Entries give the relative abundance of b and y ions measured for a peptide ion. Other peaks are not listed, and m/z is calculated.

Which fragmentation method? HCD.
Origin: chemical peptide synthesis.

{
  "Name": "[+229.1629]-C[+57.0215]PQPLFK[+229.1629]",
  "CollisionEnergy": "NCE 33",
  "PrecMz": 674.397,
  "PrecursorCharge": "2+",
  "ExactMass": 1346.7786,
  "data": {"367.244": [40, "y4++"],"376.276": [180, "y1"],"390.201": [1000, "b1"],"479.800": [40, "y6++"],"487.254": [30, "b2"],"523.344": [140, "y2"],"615.312": [270, "b3"],"636.428": [30, "y3"],"733.481": [540, "y4"],"825.449": [50, "b5"],"861.540": [20, "y5"],"958.592": [470, "y6"],"972.517": [30, "b6"]}
}

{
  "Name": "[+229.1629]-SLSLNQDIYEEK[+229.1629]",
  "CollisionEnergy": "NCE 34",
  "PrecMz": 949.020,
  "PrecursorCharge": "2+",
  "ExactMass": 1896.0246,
  "data": {"317.202": [730, "b1"],"376.276": [1000, "y1"],"430.286": [660, "b2"],"505.318": [680, "y2"],"517.318": [810, "b3"],"630.402": [450, "b4"],"634.361": [350, "y3"],"744.445": [260, "b5"],"797.424": [570, "y4"],"872.504": [190, "b6"],"910.508": [620, "y5"],"987.531": [910, "b7"],"1025.535": [250, "y6"],"1100.615": [210, "b8"],"1153.594": [90, "y7"],"1263.678": [140, "b9"],"1267.637": [230, "y8"],"1380.721": [110, "y9"],"1392.721": [100, "b10"],"1467.753": [210, "y10"],"1521.763": [150, "b11"],"1580.837": [100, "y11"]}
}

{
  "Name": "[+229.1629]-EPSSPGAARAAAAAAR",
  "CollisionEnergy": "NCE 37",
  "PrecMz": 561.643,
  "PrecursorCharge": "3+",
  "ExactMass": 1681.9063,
  "data": {"175.119": [400, "y1"],"359.213": [400, "b1"],"459.267": [67, "y5"],"527.299": [67, "y12++"],"530.305": [133, "y6"],"541.793": [133, "b9++"],"601.342": [200, "y7"],"630.330": [200, "b4"],"648.349": [67, "b12++"],"662.858": [1000, "y15++"],"683.867": [200, "b13++"],"719.386": [467, "b14++"],"727.382": [133, "b5"],"754.905": [267, "b15++"],"784.404": [67, "b6"]}
}

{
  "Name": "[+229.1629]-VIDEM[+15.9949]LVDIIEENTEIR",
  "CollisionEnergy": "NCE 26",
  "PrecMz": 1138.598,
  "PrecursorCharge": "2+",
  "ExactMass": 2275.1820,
  "data": {"175.119": [320, "y1"],"288.203": [270, "y2"],"329.239": [680, "b1"],"417.246": [50, "y3"],"442.323": [410, "b2"],"557.350": [990, "b3"],"632.336": [250, "y5"],"686.392": [280, "b4"],"761.379": [290, "y6"],"833.428": [130, "b5"],"890.421": [240, "y7"],"946.512": [160, "b6"],"1003.505": [720, "y8"],"1045.580": [250, "b7"],"1116.589": [1000, "y9"],"1160.607": [450, "b8"],"1231.616": [480, "y10"],"1273.691": [120, "b9"],"1330.685": [260, "y11"],"1386.775": [90, "b10"],"1443.769": [210, "y12"],"1515.818": [70, "b11"],"1590.804": [70, "y13"],"1719.847": [170, "y14"],"1834.874": [150, "y15"],"1947.958": [130, "y16"]}
}

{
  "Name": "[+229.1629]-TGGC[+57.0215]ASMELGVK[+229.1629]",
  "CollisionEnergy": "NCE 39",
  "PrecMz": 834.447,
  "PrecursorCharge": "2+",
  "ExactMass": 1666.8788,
  "data": {"331.218": [320, "b1"],"376.276": [1000, "y1"],"388.239": [160, "b2"],"445.261": [160, "b3"],"475.344": [210, "y2"],"532.366": [570, "y3"],"605.291": [280, "b4"],"645.450": [430, "y4"],"676.329": [230, "b5"],"763.361": [350, "b6"],"774.492": [190, "y5"],"894.401": [210, "b7"],"905.533": [120, "y6"],"992.565": [150, "y7"],"1023.444": [530, "b8"],"1063.602": [80, "y8"],"1136.528": [160, "b9"],"1193.549": [290, "b10"],"1223.633": [30, "y9"],"1280.654": [40, "y10"],"1292.618": [90, "b11"],"1337.675": [80, "y11"]}
}

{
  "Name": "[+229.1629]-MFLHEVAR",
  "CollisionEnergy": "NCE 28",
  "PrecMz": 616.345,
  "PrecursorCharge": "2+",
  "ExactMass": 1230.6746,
  "data": {"175.119": [980, "y1"],"246.156": [110, "y2"],"345.224": [890, "y3"],"361.211": [610, "b1"],"379.715": [370, "b4++"],"444.236": [1000, "b5++"],"474.267": [130, "y4"],"493.770": [710, "b6++"],"508.279": [400, "b2"],"529.289": [650, "b7++"],"611.326": [460, "y5"],"621.363": [510, "b3"],"724.410": [240, "y6"],"758.422": [230, "b4"],"871.478": [570, "y7"],"887.465": [600, "b5"],"986.533": [210, "b6"],"1057.570": [510, "b7"]}
}

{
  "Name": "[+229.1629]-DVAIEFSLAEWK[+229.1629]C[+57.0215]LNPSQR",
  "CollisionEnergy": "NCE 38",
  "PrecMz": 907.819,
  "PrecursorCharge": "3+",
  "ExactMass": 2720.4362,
  "data": {"175.119": [340, "y1"],"303.178": [60, "y2"],"345.197": [940, "b1"],"390.210": [40, "y3"],"444.266": [570, "b2"],"487.262": [370, "y4"],"515.303": [1000, "b3"],"601.305": [180, "y5"],"616.343": [40, "y8++"],"628.387": [540, "b4"],"709.382": [110, "y9++"],"714.389": [110, "y6"],"757.429": [720, "b5"],"773.904": [40, "y10++"],"809.422": [30, "y11++"],"865.964": [20, "y12++"],"874.420": [220, "y7"],"904.498": [250, "b6"],"909.480": [20, "y13++"],"924.519": [40, "b12++"],"983.014": [40, "y14++"],"991.530": [270, "b7"],"1004.534": [30, "b13++"],"1047.536": [40, "y15++"],"1061.076": [20, "b14++"],"1104.078": [30, "y16++"],"1104.614": [110, "b8"],"1118.098": [50, "b15++"],"1139.596": [40, "y17++"],"1175.651": [120, "b9"],"1189.130": [20, "y18++"],"1231.678": [110, "y8"],"1274.170": [20, "b18++"],"1304.694": [90, "b10"],"1417.757": [130, "y9"],"1490.773": [20, "b11"],"1546.800": [70, "y10"],"1617.837": [90, "y11"],"1730.921": [40, "y12"],"1817.953": [60, "y13"],"1965.021": [30, "y14"]}
}

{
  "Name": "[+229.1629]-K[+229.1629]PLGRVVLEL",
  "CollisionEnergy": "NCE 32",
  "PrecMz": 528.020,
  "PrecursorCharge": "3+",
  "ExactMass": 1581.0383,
  "data": {"261.145": [50, "y2"],"294.218": [1000, "b1++"],"342.744": [20, "b2++"],"374.229": [10, "y3"],"399.286": [70, "b3++"],"427.797": [20, "b4++"],"449.790": [30, "y8++"],"498.316": [40, "y9++"],"505.847": [40, "b5++"],"555.382": [30, "b6++"],"587.428": [90, "b1"],"604.916": [110, "b7++"],"661.458": [120, "b8++"],"725.979": [180, "b9++"],"728.466": [20, "y6"],"785.488": [40, "y7"],"898.572": [20, "y8"],"995.625": [450, "y9"]}
}

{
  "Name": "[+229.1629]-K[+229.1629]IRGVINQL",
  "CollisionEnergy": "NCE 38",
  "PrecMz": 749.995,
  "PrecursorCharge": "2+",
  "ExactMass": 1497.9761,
  "data": {"260.160": [70, "y2"],"374.203": [110, "y3"],"457.321": [70, "b4++"],"506.855": [270, "b5++"],"563.397": [190, "b6++"],"587.428": [280, "b1"],"620.419": [1000, "b7++"],"684.448": [690, "b8++"],"799.478": [110, "y7"],"912.562": [220, "y8"],"1125.787": [90, "b6"],"1239.830": [120, "b7"]}
}

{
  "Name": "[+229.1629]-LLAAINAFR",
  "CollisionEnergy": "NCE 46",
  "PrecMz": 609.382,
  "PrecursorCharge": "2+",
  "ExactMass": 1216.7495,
  "data": {"175.119": [610, "y1"],"322.187": [90, "y2"],"343.254": [520, "b1"],"393.224": [100, "y3"],"456.338": [410, "b2"],"507.267": [80, "y4"],"527.375": [750, "b3"],"598.413": [1000, "b4"],"620.352": [50, "y5"],"691.389": [80, "y6"],"711.497": [250, "b5"],"762.426": [140, "y7"],"825.540": [140, "b6"],"875.510": [170, "y8"],"896.577": [20, "b7"]}
}

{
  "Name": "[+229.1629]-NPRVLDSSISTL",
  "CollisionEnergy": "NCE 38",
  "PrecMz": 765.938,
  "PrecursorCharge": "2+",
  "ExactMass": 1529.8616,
  "data": {"132.102": [140, "y1"],"233.150": [270, "y2"],"320.182": [30, "y3"],"344.213": [180, "b1"],"462.777": [1000, "b6++"],"506.293": [100, "b7++"],"549.809": [520, "b8++"],"606.351": [310, "b9++"],"649.867": [430, "b10++"],"700.391": [150, "b11++"],"924.546": [270, "b6"],"1011.578": [60, "b7"],"1098.610": [190, "b8"],"1187.663": [140, "y11"],"1211.695": [70, "b9"]}
}